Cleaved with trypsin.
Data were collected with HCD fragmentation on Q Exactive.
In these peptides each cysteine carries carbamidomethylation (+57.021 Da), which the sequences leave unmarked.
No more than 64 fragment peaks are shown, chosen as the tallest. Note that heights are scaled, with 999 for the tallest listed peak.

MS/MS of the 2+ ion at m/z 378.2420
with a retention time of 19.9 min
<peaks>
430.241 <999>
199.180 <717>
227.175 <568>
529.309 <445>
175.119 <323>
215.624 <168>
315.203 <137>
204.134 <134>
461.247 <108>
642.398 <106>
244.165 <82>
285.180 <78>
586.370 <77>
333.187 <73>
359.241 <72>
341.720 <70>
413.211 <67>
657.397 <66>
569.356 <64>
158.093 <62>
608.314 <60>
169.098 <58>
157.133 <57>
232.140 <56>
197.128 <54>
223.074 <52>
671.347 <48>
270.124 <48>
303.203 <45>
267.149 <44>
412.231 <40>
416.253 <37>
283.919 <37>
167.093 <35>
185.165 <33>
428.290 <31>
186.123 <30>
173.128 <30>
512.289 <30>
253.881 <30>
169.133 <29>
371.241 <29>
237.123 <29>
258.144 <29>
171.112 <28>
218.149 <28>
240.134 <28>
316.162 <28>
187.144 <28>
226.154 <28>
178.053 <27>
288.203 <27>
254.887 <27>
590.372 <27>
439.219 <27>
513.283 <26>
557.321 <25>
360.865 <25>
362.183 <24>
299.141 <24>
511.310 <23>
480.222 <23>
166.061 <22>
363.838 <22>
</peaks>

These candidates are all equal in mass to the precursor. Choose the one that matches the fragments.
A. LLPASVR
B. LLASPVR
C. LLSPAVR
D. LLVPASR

D (LLVPASR).

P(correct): 0.99
Assignments: 158.093 -> y1-17; 169.098 -> PA internal; 169.133 -> VP-28 internal; 175.119 -> y1; 197.128 -> VP internal; 199.180 -> a2; 215.624 -> y4^2; 227.175 -> b2; 316.162 -> y3-17; 333.187 -> y3; 412.231 -> y4-18; 413.211 -> y4-17; 430.241 -> y4; 529.309 -> y5; 642.398 -> y6